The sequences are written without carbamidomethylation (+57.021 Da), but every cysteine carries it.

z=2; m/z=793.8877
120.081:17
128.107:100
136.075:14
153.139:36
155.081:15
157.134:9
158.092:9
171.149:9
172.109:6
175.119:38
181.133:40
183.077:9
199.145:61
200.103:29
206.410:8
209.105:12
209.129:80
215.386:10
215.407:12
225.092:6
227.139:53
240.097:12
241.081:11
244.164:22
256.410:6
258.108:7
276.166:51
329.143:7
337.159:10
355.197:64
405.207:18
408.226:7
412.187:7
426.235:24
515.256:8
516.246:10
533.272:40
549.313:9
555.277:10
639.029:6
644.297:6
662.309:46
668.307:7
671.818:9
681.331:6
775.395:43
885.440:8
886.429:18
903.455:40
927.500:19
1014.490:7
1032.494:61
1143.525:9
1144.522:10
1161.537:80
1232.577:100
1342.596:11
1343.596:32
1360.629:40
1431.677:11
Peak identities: a1 (128.107); y1-17 (158.092); internal-AQ-28 (172.109); y1 (175.119); a2 (199.145); internal-AQ (200.103); b2-18 (209.129); b2 (227.139); internal-EQ-18 (240.097); internal-EQ (258.108); y2 (276.166); internal-QAE (329.143); b3 (355.197); y3 (405.207); b4-18 (408.226); b4 (426.235); y4-18 (515.256); y4-17 (516.246); y4 (533.272); b5 (555.277); y5-18 (644.297); y5 (662.309); y11-18^2 (671.818); y6 (775.395); y7-18 (885.440); y7-17 (886.429); y7 (903.455); y8-18 (1014.490); y8 (1032.494); y9-18 (1143.525); y9-18 M+1 (1144.522); y9 (1161.537); y10 (1232.577); y11-17 (1343.596); y11 (1360.629); y12 (1431.677)
Leading candidate: [Acetyl]-LAQAEEQLEQETR - fairly confident, 90%
PTMs: acetylation on the N-terminus
Formula: C65H107N19O27
Calculated monoisotopic mass: 1585.7584 Da
Mass error: +1.6 ppm
Backbone bonds with an ion: 12 of 12
Species: Homo sapiens
Neutral mass: 1585.761 Da

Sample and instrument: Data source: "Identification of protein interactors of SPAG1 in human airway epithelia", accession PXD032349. Organism of origin: Homo sapiens. The proteins underwent trypsin digestion. The instrument in this experiment was Q Exactive HF; ions were fragmented by HCD.